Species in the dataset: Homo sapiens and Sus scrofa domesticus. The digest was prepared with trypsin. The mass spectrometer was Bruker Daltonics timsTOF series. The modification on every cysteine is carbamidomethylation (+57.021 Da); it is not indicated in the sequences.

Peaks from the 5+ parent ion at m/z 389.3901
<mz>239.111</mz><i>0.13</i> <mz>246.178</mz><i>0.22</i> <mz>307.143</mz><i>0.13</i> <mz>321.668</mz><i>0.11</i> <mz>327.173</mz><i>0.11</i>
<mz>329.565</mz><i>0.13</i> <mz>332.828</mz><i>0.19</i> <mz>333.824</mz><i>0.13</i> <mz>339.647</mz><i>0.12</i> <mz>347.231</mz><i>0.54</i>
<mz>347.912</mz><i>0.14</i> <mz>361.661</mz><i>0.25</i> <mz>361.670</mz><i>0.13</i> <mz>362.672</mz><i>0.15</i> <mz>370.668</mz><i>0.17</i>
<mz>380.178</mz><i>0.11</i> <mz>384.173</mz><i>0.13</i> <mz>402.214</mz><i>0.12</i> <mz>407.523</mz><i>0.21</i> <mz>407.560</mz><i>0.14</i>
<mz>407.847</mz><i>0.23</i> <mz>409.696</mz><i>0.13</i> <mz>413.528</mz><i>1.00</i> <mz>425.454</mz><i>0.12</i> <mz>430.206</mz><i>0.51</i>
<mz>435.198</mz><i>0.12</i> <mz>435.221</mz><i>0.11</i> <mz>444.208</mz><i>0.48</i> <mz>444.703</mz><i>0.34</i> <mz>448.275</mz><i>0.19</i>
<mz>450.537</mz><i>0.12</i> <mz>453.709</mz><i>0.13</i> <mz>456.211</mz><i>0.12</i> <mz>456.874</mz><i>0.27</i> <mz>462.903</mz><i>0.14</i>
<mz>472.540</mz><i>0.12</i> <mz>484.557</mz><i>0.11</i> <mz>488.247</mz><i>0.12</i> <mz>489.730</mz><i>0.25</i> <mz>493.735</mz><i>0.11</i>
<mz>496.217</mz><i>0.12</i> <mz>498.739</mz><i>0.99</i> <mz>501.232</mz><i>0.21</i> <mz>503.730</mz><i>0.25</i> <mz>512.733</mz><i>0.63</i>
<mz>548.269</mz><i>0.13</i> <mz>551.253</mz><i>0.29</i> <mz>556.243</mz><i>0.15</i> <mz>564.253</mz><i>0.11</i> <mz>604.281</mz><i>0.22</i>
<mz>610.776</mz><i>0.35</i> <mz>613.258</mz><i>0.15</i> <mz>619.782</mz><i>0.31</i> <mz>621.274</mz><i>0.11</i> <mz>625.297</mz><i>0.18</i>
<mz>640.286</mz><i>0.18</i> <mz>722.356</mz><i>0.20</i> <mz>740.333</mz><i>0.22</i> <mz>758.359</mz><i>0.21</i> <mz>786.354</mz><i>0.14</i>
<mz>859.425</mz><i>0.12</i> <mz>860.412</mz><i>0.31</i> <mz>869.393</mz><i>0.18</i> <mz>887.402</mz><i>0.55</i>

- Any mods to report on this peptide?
  No modification to report.

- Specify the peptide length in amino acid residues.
  16 residues long.

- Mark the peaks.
  y2 246.18; y3 347.23; y4 448.28; b2 239.11; b5 625.30; b6 740.33; b6++ 370.67; b7 887.40; b7++ 444.21; b8++ 512.73; b10++ 619.78; b10+++ 413.53; b6-H2O++ 361.66; b7-H2O 869.39; b7-H2O++ 435.20; b8-H2O++ 503.73; b10-H2O++ 610.78; int. TTER 488.25

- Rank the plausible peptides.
  HTTERDFHVDEQTTVK [0.99]

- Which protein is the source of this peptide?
  Alpha-1-antiproteinase (SERPINA1, P34955, Bos taurus), residues 224 to 239.

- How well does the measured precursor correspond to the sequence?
  Theoretical m/z 389.3909; mass error -2.0 ppm.

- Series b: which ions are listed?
  b2, b5, b6, b7, b8 and b10.

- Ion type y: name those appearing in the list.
  y2, y3 and y4.